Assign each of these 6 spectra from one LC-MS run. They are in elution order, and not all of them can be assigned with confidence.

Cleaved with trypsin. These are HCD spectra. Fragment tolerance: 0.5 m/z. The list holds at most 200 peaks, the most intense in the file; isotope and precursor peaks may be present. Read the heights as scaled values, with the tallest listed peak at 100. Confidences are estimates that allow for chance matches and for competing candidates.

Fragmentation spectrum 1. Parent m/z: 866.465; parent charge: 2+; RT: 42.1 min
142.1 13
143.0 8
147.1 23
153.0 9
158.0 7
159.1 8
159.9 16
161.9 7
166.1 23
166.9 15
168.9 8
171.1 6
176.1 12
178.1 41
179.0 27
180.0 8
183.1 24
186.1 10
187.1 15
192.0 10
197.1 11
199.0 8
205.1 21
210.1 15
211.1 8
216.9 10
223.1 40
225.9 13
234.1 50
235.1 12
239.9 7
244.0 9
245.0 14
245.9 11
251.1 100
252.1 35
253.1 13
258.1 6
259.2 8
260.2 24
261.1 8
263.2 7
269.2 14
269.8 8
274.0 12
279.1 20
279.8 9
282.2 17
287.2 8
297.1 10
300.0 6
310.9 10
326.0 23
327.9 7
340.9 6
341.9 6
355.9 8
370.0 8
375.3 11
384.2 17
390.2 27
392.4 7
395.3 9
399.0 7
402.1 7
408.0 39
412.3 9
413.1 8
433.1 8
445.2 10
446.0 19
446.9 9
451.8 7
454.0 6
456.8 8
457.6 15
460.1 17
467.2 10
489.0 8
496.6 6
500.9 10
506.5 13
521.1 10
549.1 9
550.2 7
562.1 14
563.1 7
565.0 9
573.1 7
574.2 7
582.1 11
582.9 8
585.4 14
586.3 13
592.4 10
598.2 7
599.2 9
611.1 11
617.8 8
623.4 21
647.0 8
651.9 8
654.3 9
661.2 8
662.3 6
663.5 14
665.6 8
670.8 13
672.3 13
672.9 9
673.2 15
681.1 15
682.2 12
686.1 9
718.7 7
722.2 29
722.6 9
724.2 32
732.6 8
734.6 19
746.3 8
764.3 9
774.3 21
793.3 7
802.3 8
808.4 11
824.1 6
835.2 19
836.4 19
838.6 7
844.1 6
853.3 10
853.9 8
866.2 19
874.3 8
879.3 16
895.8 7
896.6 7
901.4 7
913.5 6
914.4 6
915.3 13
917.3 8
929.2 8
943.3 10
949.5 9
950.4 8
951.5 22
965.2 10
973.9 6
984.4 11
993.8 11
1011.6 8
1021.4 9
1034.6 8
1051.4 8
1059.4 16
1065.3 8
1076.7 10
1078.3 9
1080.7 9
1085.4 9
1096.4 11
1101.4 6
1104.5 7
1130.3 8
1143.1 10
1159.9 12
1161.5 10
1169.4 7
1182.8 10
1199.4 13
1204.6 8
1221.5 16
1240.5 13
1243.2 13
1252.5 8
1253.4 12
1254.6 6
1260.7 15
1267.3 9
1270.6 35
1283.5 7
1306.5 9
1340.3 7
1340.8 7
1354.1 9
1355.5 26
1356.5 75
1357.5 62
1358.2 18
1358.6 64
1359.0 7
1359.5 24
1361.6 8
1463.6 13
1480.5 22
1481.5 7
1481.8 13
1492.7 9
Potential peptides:
* LHPIANGNNQSPIDIK picked at isotope +1 99%
Theoretical neutral mass: 1729.9111 Da | Share of listed intensity explained: 18% | Measured neutral mass: 1730.915 Da (M+1 peak)
Labelled peaks: 251.1 b2, 1356.5 b13, 1357.5 b13 13C, 223.1 a2, 1270.6 y12, 260.2 y2, 147.1 y1, 1480.5 y14, 1059.4 b10, 585.4 y5, 1199.4 y11, 672.3 y6, 375.3 y3, 1085.4 y10, 1481.5 y14 13C, 913.5 b9-H2O

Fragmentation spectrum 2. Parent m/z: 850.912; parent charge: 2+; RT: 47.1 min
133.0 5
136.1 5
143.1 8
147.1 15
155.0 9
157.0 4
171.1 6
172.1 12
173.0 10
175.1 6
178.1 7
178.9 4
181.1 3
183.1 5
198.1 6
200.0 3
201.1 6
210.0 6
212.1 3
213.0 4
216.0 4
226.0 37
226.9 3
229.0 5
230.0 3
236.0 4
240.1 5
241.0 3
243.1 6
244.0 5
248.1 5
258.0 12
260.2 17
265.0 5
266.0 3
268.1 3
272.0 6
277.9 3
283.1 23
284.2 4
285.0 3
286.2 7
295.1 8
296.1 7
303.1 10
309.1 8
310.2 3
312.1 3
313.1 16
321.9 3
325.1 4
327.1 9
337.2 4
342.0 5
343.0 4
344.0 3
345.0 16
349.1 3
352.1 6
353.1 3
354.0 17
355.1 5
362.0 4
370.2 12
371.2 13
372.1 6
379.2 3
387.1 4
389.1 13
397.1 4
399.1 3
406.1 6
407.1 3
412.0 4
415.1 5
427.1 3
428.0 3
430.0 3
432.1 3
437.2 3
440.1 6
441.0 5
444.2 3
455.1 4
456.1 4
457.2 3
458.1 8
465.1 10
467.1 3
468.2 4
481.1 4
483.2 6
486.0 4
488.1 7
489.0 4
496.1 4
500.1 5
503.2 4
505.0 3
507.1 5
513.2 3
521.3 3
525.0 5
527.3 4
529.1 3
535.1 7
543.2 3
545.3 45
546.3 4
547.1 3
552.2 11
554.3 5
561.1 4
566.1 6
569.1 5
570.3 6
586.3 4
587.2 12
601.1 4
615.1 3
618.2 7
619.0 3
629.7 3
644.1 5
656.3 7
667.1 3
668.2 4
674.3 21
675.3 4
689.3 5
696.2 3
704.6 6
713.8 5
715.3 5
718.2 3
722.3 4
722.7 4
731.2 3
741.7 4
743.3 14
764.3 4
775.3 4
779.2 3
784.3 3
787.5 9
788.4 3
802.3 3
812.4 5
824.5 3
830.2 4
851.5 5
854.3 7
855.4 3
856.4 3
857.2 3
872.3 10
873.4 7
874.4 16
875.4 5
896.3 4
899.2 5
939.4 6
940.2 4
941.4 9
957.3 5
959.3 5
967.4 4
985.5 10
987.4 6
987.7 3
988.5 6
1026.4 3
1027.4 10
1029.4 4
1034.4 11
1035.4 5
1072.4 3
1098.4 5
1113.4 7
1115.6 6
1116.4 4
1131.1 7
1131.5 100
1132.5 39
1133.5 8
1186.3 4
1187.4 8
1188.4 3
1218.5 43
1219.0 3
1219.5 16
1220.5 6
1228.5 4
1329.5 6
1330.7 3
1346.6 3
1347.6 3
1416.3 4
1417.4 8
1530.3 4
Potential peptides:
* EAGPQSPC(cam)SLEGVEIK 99%
Theoretical neutral mass: 1699.8087 Da | Share of listed intensity explained: 34% | Measured neutral mass: 1699.809 Da | Termini: one end was not made by the enzyme
Labelled peaks: 1131.5 y10, 545.3 y5, 1218.5 y11, 1132.5 y10 13C, 674.3 y6, 260.2 y2, 874.4 y8, 147.1 y1, 371.2 y3-H2O, 389.1 y3, 258.0 b3, 552.2 b6-H2O, 1034.4 y9, 1027.4 b10, 465.1 b5-H2O, 787.5 y7, 327.1 a4, 656.3 y6-H2O, 243.1 y2-NH3, 201.1 b2, 483.2 b5, 1035.4 y9 13C, 183.1 b2-H2O, 875.4 y8 13C, 240.1 b3-H2O, 546.3 y5 13C, 337.2 b4-H2O, 675.3 y6 13C, 896.3 b9-H2O, 1346.6 y12, 788.4 y7 13C, 1347.6 y12 13C

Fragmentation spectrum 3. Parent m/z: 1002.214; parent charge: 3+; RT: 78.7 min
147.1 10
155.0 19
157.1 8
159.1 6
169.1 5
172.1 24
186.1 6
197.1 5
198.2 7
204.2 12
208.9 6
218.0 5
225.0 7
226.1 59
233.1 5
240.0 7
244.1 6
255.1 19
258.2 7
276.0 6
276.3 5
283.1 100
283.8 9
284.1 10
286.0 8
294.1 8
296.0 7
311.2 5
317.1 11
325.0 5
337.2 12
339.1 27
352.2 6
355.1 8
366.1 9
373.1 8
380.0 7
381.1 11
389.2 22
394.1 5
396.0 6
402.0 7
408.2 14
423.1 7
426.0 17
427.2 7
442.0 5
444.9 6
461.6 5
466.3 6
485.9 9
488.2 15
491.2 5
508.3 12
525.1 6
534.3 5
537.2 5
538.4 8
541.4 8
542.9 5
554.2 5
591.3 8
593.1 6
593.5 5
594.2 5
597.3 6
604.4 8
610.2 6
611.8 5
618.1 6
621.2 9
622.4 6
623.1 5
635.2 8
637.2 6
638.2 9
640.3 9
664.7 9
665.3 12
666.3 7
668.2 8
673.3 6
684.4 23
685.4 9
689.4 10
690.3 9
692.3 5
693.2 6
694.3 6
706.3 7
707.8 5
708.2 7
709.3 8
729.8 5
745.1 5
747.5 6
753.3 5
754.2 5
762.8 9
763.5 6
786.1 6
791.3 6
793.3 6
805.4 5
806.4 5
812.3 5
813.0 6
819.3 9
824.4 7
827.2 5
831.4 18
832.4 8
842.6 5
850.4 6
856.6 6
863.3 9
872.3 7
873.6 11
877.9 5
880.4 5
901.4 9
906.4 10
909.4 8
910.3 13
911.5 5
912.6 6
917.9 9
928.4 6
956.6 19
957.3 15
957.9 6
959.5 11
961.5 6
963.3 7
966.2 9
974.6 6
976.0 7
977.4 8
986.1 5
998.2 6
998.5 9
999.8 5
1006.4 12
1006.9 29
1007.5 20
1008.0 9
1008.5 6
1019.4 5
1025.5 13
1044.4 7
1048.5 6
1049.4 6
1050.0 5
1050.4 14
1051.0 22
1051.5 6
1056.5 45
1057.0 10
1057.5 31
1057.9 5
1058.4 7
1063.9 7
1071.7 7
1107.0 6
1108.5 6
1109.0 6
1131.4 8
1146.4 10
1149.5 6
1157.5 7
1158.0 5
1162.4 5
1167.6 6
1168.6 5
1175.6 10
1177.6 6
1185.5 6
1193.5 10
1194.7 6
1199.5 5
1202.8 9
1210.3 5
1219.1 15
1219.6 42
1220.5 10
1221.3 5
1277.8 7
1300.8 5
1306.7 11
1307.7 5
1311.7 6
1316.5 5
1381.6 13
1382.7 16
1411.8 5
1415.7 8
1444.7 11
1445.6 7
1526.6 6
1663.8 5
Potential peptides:
* (carb)-LEPGQPQLSPGISTIHLHPQFPVVIEK 85%
* something else 15%
Theoretical neutral mass: 3003.6182 Da | Share of listed intensity explained: 18% | Measured neutral mass: 3003.620 Da
Labelled peaks: 1056.5 y9, 1219.6 y22++, 684.4 y6, 389.2 y3, 831.4 y7, 488.2 y4, 665.3 b6, 1006.4 y18++, 959.5 y8, 1306.7 y11, 147.1 y1, 1193.5 y10, 906.4 b8 or b17++, 1175.6 y10-H2O, 685.4 y6 13C, 966.2 b18-H2O++, 294.1 y5++, 832.4 y7 13C, 355.1 a3, 286.0 b2, 157.1 b1, 666.3 b6 13C, 1311.7 y24++, 1194.7 y10 13C, 793.3 b7, 1307.7 y11 13C

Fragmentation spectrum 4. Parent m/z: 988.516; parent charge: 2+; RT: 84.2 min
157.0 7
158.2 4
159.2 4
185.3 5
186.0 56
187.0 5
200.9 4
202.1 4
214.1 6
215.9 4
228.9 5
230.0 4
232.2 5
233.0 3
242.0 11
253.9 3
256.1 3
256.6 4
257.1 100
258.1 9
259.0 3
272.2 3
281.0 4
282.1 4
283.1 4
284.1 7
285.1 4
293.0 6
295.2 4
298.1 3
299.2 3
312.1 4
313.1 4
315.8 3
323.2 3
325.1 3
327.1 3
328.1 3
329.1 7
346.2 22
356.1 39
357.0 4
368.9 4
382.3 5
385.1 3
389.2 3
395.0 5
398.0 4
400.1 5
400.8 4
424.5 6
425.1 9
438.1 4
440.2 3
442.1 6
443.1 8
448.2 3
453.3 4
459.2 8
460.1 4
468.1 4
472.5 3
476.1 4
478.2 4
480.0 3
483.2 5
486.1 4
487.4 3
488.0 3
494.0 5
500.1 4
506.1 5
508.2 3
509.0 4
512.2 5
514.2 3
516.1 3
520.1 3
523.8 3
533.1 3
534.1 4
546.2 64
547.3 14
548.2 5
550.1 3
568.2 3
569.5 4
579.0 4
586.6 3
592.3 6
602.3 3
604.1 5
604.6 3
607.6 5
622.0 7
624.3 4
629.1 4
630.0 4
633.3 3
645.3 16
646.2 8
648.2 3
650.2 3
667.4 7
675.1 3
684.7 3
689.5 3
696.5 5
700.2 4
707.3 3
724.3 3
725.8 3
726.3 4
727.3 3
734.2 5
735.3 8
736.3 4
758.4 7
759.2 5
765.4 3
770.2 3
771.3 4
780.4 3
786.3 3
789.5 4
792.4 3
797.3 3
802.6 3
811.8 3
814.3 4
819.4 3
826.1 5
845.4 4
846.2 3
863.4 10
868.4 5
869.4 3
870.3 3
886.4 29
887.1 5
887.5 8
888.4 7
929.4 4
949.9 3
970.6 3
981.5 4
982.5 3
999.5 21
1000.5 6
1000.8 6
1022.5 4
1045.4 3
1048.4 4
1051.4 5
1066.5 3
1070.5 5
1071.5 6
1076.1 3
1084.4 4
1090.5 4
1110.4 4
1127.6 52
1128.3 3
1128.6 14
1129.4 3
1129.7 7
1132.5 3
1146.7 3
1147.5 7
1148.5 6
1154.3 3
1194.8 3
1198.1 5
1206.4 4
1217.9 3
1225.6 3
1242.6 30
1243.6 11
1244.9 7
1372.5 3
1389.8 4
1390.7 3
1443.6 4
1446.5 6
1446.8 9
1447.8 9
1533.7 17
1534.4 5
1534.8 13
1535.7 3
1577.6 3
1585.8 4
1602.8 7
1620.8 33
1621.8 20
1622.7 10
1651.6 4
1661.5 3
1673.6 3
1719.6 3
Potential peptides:
* (carb)-AAAVSSGFDGAIQLVSLNGR 85%
* something else 15%
Theoretical neutral mass: 1975.0123 Da | Share of listed intensity explained: 47% | Measured neutral mass: 1975.017 Da
Labelled peaks: 257.1 b3, 546.2 y5, 186.0 b2, 1127.6 y11, 356.1 b4, 1620.8 y16, 1242.6 y12, 886.4 y8, 346.2 y3, 999.5 y9, 1621.8 y16 13C, 1533.7 y15, 645.3 y6, 547.3 y5 13C, 1243.6 y12 13C, 1446.8 y14, 1447.8 y14 13C, 425.1 b5-H2O, 459.2 y4, 646.2 y6 13C, 758.4 y7, 329.1 y3-NH3, 1000.5 y9 13C, 214.1 y2-H2O, 232.2 y2, 734.2 b8, 512.2 b6-H2O, 868.4 y8-H2O, 357.0 b4 13C, 1389.8 y13, 1090.5 b12, 1225.6 y12-NH3, 1390.7 y13 13C

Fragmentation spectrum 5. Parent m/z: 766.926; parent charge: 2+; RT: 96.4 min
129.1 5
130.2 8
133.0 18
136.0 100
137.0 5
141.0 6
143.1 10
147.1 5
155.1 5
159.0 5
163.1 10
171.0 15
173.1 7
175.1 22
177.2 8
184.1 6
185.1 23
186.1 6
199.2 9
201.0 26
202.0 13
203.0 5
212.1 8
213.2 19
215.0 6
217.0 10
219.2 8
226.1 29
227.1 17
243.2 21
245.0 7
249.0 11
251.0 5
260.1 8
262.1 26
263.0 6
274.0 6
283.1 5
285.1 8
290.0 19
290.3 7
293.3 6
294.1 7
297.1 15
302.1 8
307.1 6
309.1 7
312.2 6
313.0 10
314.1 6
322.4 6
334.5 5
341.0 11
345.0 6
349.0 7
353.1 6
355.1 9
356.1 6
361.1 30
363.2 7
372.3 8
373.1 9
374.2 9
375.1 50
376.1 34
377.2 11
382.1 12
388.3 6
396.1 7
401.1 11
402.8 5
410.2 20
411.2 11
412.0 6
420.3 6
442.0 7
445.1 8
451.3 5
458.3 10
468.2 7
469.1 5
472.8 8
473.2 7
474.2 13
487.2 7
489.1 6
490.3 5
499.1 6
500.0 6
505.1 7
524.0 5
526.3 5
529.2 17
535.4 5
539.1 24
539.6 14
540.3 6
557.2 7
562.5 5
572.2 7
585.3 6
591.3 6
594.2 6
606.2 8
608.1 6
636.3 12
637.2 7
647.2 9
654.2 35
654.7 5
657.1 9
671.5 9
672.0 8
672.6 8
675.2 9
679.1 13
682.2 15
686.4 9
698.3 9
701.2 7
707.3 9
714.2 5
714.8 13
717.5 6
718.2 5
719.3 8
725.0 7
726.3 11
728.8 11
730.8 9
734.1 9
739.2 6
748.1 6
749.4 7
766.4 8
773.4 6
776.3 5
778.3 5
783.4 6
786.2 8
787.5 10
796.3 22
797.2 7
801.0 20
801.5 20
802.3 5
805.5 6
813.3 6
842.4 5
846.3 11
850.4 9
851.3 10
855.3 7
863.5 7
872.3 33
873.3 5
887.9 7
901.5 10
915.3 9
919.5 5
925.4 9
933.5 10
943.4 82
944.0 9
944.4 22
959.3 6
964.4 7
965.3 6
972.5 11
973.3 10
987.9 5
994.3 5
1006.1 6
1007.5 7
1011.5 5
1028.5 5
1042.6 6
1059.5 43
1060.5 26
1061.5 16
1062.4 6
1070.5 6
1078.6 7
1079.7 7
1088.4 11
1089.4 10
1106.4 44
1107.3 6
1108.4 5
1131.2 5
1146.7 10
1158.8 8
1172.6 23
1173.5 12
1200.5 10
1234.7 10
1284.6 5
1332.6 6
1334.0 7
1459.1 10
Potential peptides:
* (carb)-VFALSANLIAIDSR 40%
* something else 60%
Measured neutral mass: 1531.837 Da
Labelled peaks: 1059.5 y10, 361.1 b3, 1060.5 y10 13C, 262.1 y2 or a2, 1172.6 y11, 175.1 y1, 290.0 b2, 474.2 b4, 1173.5 y11 13C, 972.5 y9 or b9, 143.1 b1, 787.5 y7, 901.5 y8, 473.2 y4-NH3, 842.4 b8-NH3

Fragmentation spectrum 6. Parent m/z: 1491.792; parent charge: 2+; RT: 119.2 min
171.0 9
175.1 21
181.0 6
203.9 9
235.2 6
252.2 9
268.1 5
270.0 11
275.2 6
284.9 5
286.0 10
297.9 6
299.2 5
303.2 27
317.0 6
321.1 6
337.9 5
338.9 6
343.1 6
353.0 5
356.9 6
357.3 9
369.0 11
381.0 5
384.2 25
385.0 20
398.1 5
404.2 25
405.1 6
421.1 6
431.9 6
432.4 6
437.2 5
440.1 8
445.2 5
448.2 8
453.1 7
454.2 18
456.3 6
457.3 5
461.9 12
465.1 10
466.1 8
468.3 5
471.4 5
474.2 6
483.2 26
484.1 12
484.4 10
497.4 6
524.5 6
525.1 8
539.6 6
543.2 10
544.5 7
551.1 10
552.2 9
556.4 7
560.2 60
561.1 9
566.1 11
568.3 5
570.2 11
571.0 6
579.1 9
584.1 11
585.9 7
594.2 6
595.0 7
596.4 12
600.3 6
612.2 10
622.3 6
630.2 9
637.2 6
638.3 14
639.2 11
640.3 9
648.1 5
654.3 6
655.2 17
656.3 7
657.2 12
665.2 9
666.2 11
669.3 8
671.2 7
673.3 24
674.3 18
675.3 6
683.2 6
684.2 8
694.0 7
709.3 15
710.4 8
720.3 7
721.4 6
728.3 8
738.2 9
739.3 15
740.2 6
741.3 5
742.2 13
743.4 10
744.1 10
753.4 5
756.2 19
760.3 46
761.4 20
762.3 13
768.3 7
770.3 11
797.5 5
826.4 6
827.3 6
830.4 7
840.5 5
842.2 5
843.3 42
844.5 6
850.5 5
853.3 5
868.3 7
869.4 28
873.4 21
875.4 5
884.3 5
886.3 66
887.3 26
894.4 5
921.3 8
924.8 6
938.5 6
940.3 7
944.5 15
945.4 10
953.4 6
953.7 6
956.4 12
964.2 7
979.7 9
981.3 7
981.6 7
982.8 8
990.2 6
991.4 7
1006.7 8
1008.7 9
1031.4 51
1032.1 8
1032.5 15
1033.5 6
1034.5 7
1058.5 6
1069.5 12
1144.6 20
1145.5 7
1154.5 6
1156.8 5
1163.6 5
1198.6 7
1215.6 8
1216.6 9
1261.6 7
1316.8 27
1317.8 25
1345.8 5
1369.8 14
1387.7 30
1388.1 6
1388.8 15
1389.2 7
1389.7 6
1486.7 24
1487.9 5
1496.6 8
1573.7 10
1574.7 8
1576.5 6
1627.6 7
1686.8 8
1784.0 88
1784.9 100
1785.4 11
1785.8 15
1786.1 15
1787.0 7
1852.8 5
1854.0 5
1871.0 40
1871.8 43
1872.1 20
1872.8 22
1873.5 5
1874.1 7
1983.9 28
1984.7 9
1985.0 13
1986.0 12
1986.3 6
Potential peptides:
* (carb)-SGESPTANVLLSPLSVATALSALSLGAEQR 55%
* something else 45%
Measured neutral mass: 2981.569 Da
Labelled peaks: 1784.9 y18 13C, 1784.0 y18, 886.3 b9, 560.2 y5, 1031.4 y10, 760.3 y7, 1871.8 y19 13C, 1871.0 y19, 1387.7 y14, 869.4 b9-NH3, 1983.9 y20, 303.2 y2, 1316.8 y13, 887.3 b9 13C, 483.2 b5-H2O, 1317.8 y13 13C, 404.2 b4, 673.3 y6 or b7, 1486.7 y15, 175.1 y1, 873.4 y8, 1144.6 y11, 761.4 y7 13C, 655.2 b7-H2O, 944.5 y9, 770.3 b8-NH3, 584.1 b6-H2O, 744.1 y15++, 1573.7 y16, 543.2 y5-NH3, 945.4 y9 13C, 561.1 y5 13C, 1686.8 y17, 1496.6 b15, 1215.6 y12, 1574.7 y16 13C, 1145.5 y11 13C, 868.3 b9-H2O, 1198.6 y12-NH3, 317.0 b3, 405.1 b4 13C, 1487.9 y15 13C